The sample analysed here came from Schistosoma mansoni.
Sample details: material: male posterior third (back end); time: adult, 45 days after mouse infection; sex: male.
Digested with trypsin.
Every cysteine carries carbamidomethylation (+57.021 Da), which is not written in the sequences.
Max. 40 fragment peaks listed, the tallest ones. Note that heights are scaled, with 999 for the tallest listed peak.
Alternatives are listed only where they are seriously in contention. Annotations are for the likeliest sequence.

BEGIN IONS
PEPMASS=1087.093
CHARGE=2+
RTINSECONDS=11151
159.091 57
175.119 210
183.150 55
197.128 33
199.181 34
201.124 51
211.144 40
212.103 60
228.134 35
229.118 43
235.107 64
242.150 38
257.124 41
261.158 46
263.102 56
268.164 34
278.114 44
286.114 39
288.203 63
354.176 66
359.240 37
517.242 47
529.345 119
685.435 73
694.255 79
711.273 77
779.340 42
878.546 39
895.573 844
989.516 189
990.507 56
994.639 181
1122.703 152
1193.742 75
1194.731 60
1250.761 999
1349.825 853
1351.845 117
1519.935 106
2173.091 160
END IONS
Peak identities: y1 = 175.119, y2 = 288.203, y3 = 359.240, y5 = 529.345, y7 = 685.435, y9 = 895.573, y10 = 994.639, y11 = 1122.703, y12 = 1193.742, y13 = 1250.761, y14 = 1349.825, y16 = 1519.935, b2 = 263.102, b7 = 711.273, y9-NH3 = 878.546, a2 = 235.107, int(PL-CO) = 183.150, int(VP) = 197.128, int(PL) = 211.144, int(QV) = 228.134, int(GIA) = 242.150, int(GAQ) = 257.124, int(PLG) = 268.164, int(YGG) = 278.114, int(GGNG) = 286.114
Leading candidate: DFYGGNGIVGAQVPLGVGIALR
Certainty: confident
PTMs: none
Formula: C99H157N27O28
Calculated mass: 2172.1691 Da
Explained intensity: 80%
Bonds covered: 14 of 21
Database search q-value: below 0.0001